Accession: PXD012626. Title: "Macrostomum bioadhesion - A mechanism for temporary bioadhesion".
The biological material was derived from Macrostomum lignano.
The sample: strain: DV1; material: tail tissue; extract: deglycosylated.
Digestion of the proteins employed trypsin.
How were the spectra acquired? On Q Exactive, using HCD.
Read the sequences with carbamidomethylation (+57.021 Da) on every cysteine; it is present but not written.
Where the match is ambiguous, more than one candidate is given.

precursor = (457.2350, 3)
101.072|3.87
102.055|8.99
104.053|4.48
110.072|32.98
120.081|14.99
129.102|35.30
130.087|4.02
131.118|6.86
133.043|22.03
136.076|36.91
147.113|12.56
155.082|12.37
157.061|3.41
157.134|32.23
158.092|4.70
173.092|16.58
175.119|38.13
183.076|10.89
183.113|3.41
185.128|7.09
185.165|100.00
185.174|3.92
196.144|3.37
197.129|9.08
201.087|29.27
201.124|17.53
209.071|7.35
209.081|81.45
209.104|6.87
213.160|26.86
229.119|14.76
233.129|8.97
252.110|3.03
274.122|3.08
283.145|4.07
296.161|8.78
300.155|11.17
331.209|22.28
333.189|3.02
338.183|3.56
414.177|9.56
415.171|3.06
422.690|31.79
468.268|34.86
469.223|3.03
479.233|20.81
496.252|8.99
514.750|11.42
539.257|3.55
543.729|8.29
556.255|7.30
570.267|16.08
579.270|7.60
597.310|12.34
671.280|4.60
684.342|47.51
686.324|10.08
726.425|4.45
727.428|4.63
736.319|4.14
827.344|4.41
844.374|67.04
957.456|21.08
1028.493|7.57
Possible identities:
  LVEALCSEHGVR (confidence 99%)
PTMs: only the fixed ones
Chemical formula: C57H96N18O19S
Explained intensity: 67%
Order not shown by the fragments: L1-V2, G10-V11
Fragment matches:
- 102.055: E immonium
- 110.072: H immonium
- 133.043: C(cam) immonium
- 157.134: AL-CO internal
- 158.092: y1-NH3
- 173.092: EA-CO internal
- 175.119: y1
- 183.076: EA-H2O internal
- 185.128: AL internal
- 185.165: a2
- 201.087: EA internal
- 201.124: VE-CO internal
- 213.160: b2
- 229.119: VE internal
- 274.122: LC internal
- 300.155: VEA internal
- 331.209: y3
- 414.177: y7-NH3^2+
- 422.690: y7^2+
- 468.268: y4
- 479.233: y8^2+
- 514.750: y9^2+
- 570.267: y10-H2O^2+
- 579.270: y10^2+
- 597.310: y5
- 684.342: y6
- 827.344: y7-NH3
- 844.374: y7
- 957.456: y8
- 1028.493: y9